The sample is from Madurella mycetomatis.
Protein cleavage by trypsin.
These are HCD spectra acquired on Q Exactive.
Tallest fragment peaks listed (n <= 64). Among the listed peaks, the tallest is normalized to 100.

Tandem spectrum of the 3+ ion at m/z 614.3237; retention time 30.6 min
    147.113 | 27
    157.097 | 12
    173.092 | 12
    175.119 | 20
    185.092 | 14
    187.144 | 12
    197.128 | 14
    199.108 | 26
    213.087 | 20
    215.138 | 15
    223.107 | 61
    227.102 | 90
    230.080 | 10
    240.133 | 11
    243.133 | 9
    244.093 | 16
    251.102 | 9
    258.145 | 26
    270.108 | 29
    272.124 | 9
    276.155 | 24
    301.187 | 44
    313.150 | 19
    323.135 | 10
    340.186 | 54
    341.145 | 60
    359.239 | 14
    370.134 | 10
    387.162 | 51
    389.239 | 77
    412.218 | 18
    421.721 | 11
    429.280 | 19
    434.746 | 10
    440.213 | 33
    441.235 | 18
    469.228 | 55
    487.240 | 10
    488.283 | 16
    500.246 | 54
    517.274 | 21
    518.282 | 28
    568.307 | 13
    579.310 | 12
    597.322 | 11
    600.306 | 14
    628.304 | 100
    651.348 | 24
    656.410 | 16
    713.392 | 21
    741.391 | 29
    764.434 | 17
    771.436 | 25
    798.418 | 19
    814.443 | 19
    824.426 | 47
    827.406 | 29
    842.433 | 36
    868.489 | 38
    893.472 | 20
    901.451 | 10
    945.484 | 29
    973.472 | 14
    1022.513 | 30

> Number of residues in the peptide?
Residues: 17.

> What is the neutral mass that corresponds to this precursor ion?
1839.949 Da. Working: subtract the proton mass 1.00728 from the m/z, then multiply by 3.

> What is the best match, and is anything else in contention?
1. RDDIQITMPDGAVKPGK (very strong)

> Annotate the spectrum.
147.113: y1
301.187: y3
429.280: y4
656.410: y7
771.436: y8
868.489: y9
434.746: y9^2+
387.162: b3
500.246: b4
628.304: b5
741.391: b6
842.433: b7
421.721: b7^2+
973.472: b8
487.240: b8^2+
370.134: b3-17
824.426: b7-18
600.306: a5
713.392: a6
814.443: a7
945.484: a8
244.093: int. DGA
270.108: int. PDG
341.145: int. PDGA
440.213: int. PDGAV
568.307: int. PDGAVK